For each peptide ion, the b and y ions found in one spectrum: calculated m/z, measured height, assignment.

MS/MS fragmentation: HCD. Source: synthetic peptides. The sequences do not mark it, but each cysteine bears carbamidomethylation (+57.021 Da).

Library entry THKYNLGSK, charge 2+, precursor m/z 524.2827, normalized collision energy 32
901.4526 <25> b8, 814.4206 <85> b7, 809.4516 <19> y7
681.3566 <10> y6, 644.3151 <1> b5, 530.2722 <1> b4
518.2933 <3> y5, 473.7589 <11> y8^2, 451.2299 <1> b8^2
407.7140 <2> b7^2, 404.2504 <2> y4, 367.2088 <1> b3
291.1663 <3> y3, 239.1139 <20> b2, 234.1448 <100> y2
147.1128 <44> y1

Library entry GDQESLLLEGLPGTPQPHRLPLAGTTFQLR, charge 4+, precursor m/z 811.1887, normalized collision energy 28
1250.1952 <3> y23^2, 1216.7048 <1> y11, 1193.6531 <8> y22^2
1155.5892 <1> b11, 1129.1318 <11> y21^2, 1103.6207 <5> y10
1100.6211 <2> y20^2, 1044.0791 <100> y19^2, 1042.5051 <3> b10
995.5527 <8> y18^2, 985.5172 <2> b28^3, 967.0419 <4> y17^2
938.1993 <1> y26^3, 935.4707 <1> b18^2, 916.5181 <33> y16^2
893.4839 <4> y8, 871.4939 <2> y24^3, 867.9918 <1> y15^2
856.4411 <2> b8, 833.7992 <3> y23^3, 822.4468 <5> y7
803.9625 <19> y14^2, 796.1045 <2> y22^3, 765.4254 <1> y6
755.4361 <2> y13^2, 753.0903 <3> y21^3, 743.3570 <7> b7
734.0832 <2> y20^3, 696.3885 <43> y19^3, 686.9066 <2> y12^2
664.3777 <2> y5, 645.0304 <1> y17^3, 630.2729 <5> b6
611.3478 <6> y16^3, 563.3300 <1> y4, 552.3140 <3> y10^2
517.1889 <3> b5, 430.1569 <5> b4, 301.1143 <6> b3
175.1190 <3> y1, 173.0557 <4> b2

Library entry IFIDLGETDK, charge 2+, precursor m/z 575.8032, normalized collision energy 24
1037.5150 <24> y9, 890.4465 <100> y8, 777.3625 <40> y7
662.3356 <15> y6, 549.2515 <15> y5, 519.2611 <8> y9^2
489.2708 <9> b4, 445.7269 <6> y8^2, 261.1598 <61> b2
147.1128 <9> y1

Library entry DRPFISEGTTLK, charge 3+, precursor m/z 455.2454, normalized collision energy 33
735.3883 <38> y7, 716.3726 <8> b6, 648.3563 <17> y6
629.3406 <26> b5, 519.3137 <40> y5, 516.2565 <100> b4
462.2922 <4> y4, 368.1978 <3> y7^2, 361.2445 <7> y3
358.6899 <5> b6^2, 315.1739 <2> b5^2, 272.1353 <13> b2
260.1969 <21> y2, 147.1128 <84> y1

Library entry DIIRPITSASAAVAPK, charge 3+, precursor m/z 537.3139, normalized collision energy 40
1054.5891 <2> b10, 967.5571 <6> b9, 902.4942 <3> y10
896.5200 <11> b8, 809.4880 <10> b7, 801.4465 <7> y9
714.4145 <9> y8, 708.4403 <18> b6, 691.4117 <12> y14^2
643.3774 <30> y7, 634.8697 <2> y13^2, 595.3562 <2> b5
556.3453 <16> y6, 498.3035 <21> b4, 485.3082 <19> y5
448.7636 <1> b8^2, 414.2711 <13> y4, 405.2476 <2> b7^2
401.2269 <2> y9^2, 342.2024 <2> b3, 315.2027 <38> y3
298.1818 <4> b5^2, 249.6554 <4> b4^2, 244.1656 <100> y2
229.1183 <21> b2, 147.1128 <25> y1

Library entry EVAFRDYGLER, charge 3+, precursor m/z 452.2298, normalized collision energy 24
881.4152 <1> b7, 752.3574 <2> y6, 637.3304 <4> y5
613.3198 <4> y10^2, 563.7856 <100> y9^2, 528.2671 <40> y8^2
474.2671 <24> y4, 454.7329 <24> y7^2, 417.2456 <7> y3
319.1689 <1> y5^2, 304.1616 <8> y2, 300.1554 <1> b3
237.6372 <1> y4^2, 229.1183 <2> b2, 209.1264 <2> y3^2
175.1190 <3> y1, 152.5844 <1> y2^2